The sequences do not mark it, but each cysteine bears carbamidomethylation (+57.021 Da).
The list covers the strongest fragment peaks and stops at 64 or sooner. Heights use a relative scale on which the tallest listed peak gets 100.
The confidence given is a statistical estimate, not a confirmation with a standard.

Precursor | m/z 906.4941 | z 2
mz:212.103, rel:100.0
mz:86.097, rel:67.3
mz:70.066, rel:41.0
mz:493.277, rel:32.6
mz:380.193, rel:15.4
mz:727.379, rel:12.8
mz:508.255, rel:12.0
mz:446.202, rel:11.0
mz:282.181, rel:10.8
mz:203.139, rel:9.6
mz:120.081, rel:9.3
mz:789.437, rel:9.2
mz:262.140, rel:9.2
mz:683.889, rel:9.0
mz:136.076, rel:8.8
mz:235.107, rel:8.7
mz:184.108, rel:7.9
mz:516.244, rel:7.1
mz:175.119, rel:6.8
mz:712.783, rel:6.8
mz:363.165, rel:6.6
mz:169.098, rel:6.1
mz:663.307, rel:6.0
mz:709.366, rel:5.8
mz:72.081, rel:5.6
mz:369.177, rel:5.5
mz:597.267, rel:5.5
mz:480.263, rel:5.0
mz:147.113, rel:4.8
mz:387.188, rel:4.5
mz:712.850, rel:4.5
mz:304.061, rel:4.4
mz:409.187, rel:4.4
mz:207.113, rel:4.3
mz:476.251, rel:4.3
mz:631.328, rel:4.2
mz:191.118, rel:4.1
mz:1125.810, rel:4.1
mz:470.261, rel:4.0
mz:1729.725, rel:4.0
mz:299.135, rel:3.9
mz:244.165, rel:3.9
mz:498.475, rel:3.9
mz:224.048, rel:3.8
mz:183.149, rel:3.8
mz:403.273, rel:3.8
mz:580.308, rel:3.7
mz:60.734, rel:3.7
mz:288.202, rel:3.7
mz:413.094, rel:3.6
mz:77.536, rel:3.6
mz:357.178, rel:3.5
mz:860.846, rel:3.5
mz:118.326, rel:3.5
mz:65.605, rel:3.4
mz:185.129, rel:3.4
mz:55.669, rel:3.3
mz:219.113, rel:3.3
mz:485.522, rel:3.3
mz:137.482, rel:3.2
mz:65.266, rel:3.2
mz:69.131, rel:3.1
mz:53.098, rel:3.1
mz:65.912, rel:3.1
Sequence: FSPNPALPVIISAGWDK (prob. 0.90)
Modified residues: none
Formula: C86H130N20O23
Precursor error: +6.6 ppm
From protein: Guanine nucleotide-binding protein subunit beta-like protein (CNAG_05465, J9W3X8)
Residues: 156-172
Organism: Cryptococcus neoformans
Neutral mass: 1810.974 Da
Residues whose order the peaks leave open: F1-S2, P3-N4, P5-L7, P8-I11, S12-W15
Peaks accounted for:
70.066: imm(P)
72.081: imm(V)
86.097: imm(L/I)
120.081: imm(F)
147.113: y1+
207.113: a2+
235.107: b2+
262.140: y2+
282.181: int PAL
299.135: int SPN
380.193: int PNPA
446.202: b4+
493.277: int PNPAL
597.267: b6-NH3+
663.307: y6+
683.889: y13++
709.366: b7-H2O+
727.379: b7+
789.437: y15++

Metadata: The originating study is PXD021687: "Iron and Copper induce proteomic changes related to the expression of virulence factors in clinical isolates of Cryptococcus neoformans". The sample comes from Cryptococcus neoformans VNI. Experimental condition: strain: clinical isolate 2807 (VNI); material: cytoplasmic protein extract of yeast cells; medium: minimal medium. The digesting enzyme was trypsin. Instrument of acquisition: Q Exactive HF.